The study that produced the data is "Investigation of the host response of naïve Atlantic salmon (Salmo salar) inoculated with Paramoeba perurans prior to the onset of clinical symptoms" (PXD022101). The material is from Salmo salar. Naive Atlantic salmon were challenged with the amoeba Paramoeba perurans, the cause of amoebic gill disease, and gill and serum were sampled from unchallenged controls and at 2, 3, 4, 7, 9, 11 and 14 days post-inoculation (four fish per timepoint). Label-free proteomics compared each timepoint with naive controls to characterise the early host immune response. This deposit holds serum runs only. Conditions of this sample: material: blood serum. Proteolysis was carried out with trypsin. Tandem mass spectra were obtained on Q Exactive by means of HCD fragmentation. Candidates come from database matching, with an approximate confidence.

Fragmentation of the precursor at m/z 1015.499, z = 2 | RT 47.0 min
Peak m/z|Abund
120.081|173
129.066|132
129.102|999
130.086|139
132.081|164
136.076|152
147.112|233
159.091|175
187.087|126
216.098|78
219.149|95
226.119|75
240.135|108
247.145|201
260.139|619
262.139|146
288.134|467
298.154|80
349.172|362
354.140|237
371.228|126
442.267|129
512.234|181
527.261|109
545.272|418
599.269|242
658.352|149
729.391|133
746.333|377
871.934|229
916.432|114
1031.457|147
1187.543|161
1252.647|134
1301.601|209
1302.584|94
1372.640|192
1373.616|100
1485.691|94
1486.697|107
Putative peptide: TWKELANGVDAVFSYSDK
Probability: 99%
Could also be: none
Modified residues: none; Elemental formula: C92H136N22O30; Monoisotopic mass: 2028.9793 Da; Bond coverage: 13 of 17; Protein match: Hemopexin (hpxb, A0A1S3MVQ2); Protein positions: 294-311; Precursor neutral mass: 2028.983 Da
Labelled peaks: 120.081 imm F, 129.102 y1-H2O, 130.086 y1-NH3, 136.076 imm Y, 147.112 y1, 159.091 imm W, 219.149 internal-VF-CO, 247.145 internal-VF, 260.139 a2, 262.139 y2, 288.134 b2, 349.172 y3, 371.228 internal-KEL, 442.267 internal-KELA, 512.234 y4, 527.261 b4-H2O, 545.272 b4, 599.269 y5, 658.352 b5, 729.391 b6, 746.333 y6, 871.934 y16 2+, 916.432 y8, 1031.457 y9, 1187.543 y11, 1301.601 y12, 1372.640 y13